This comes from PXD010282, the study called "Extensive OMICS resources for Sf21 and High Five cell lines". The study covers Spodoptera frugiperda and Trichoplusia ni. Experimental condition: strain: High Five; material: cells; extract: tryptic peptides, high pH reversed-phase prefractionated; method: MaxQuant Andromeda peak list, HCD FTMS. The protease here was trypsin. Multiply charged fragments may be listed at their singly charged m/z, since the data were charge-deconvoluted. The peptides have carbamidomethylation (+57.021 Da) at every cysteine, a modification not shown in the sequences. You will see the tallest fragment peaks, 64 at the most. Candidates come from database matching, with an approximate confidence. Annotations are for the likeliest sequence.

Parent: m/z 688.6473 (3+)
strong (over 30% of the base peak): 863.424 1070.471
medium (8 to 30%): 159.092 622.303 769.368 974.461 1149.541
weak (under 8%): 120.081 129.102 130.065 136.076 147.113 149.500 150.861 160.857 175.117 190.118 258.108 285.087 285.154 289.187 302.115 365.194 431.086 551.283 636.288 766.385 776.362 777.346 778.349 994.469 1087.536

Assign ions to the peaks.
mz,ion
147.113,y1 +K
551.283,y4 +FQE
766.385,y6 +TN
863.424,y7 +P
994.469,y8 +M
365.194,b3 +NLH
622.303,b5 +QE
769.368,b6 +F
1070.471,b8 +WD
129.102,y1-H2O
777.346,y12-H2O(2+)
258.108,internal-QE
302.115,internal-WD
120.081,F immonium
159.092,W immonium

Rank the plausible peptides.
NLHQEFWDMPTNFQEK
Estimated probability: 0.99
Runners-up: nothing close

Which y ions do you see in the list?
y1, y4, y6, y7 and y8.